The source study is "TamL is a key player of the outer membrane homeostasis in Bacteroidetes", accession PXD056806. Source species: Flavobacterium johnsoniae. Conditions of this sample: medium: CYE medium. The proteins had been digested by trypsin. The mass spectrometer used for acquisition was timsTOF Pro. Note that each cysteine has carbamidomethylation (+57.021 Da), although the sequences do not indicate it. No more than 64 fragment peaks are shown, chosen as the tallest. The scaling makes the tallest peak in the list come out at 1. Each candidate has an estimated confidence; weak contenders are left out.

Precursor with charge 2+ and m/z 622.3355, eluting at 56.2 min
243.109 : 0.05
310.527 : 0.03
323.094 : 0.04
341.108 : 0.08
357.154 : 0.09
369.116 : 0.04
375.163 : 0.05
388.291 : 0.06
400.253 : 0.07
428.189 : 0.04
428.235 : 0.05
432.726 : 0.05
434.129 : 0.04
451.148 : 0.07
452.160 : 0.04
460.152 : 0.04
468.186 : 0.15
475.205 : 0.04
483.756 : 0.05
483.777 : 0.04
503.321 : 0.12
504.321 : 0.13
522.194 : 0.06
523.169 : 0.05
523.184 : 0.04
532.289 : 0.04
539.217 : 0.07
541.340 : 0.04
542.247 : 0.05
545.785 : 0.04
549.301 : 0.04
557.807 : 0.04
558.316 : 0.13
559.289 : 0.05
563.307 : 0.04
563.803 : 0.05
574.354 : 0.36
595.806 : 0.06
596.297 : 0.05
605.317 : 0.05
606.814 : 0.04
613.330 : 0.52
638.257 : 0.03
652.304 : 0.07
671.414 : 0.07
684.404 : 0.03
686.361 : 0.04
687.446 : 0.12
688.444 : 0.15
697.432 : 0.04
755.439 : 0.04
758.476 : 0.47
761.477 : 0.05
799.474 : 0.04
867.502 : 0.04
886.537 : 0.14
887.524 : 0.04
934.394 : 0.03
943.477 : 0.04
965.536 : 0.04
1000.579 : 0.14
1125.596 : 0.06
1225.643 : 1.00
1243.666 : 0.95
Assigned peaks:
- b3-NH3, 341.108
- internal NNQ, 357.154
- y3, 388.291
- internal NNQA, 428.189
- b4-H2O, 468.186
- y4, 503.321
- b5-H2O, 539.217
- y10-NH3 2+, 549.301
- y10 2+, 557.807
- y5, 574.354
- p-H2O 2+, 613.330
- b6-H2O, 652.304
- y6, 687.446
- y7, 758.476
- y8, 886.537
- y9, 1000.579
- p, 1243.666
Candidates:
#1 ENNQALADKLK (99%)
Elemental formula: C52H90N16O19
Precursor error: -0.3 ppm
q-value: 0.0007
From protein: Dipeptidyl-peptidase-4 (SAMN05444388_101522, A0A1M5GQZ5)
Protein positions: 455-465
Measured neutral mass: 1242.656 Da
Order taken from the database: K9-K11